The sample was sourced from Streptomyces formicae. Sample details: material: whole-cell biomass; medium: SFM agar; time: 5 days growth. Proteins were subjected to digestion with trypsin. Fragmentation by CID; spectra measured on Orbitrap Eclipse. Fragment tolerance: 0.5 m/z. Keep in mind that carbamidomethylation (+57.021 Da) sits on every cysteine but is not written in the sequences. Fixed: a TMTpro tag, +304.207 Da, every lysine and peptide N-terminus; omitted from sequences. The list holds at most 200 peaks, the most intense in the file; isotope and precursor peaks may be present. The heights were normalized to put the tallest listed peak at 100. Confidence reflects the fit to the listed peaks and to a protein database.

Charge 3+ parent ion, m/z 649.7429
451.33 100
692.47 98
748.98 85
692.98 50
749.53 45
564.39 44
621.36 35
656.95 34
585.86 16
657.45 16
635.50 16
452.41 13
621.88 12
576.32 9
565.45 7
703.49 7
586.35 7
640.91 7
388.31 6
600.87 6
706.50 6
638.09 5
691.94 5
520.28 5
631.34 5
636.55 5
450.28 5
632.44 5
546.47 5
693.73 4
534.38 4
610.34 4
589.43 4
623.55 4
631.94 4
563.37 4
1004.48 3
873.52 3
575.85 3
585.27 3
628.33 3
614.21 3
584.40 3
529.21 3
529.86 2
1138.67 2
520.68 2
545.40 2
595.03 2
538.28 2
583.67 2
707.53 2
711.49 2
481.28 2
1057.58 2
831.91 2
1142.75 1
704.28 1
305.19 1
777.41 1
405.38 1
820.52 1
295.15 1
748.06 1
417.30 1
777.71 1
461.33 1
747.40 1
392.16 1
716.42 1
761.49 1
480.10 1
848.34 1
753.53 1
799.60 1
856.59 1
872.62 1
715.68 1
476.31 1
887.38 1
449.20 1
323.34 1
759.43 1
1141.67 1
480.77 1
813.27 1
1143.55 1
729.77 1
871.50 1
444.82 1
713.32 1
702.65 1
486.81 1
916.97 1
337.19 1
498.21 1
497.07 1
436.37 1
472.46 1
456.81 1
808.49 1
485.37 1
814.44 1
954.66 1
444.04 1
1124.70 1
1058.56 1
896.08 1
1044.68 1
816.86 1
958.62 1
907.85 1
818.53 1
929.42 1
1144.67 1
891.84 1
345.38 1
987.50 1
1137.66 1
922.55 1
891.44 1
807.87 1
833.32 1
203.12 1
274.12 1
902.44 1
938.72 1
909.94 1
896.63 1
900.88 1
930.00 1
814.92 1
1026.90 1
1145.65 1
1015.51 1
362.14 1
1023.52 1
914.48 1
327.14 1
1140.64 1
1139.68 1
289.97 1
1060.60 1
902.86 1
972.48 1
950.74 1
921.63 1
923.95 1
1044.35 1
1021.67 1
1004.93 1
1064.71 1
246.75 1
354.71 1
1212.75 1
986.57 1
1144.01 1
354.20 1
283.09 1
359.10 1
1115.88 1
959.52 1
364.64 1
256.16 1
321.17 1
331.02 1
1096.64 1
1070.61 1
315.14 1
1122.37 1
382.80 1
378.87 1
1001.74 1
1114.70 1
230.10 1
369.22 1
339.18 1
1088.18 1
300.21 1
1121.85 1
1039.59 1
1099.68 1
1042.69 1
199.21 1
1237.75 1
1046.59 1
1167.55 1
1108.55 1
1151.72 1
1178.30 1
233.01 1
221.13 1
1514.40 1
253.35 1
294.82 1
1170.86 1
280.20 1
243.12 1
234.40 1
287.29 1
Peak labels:
y1: 451.33
y1 iso1: 452.41
b8-H2O^2+: 520.28
y2-H2O: 546.47
y2: 564.39
b9^2+: 585.86
b10^2+: 621.36
y3: 635.50
y3 iso1: 636.55
b11^2+: 656.95
b12^2+: 692.47
b4: 703.49
y4: 706.50
y4 iso1: 707.53
b13^2+: 748.98
y6-NH3: 873.52
Candidate sequences:
1) LDGIPASVLAAALK	firm
Elemental formula: C77[13C]14H157N17[15N]4O24; Precursor error: +0.4 ppm; Explained intensity: 58%; Bonds covered: 6 of 13; Species: Streptomyces formicae; Observed mass: 1946.207 Da; Residues the ladder does not order: L1-I4, P5-L9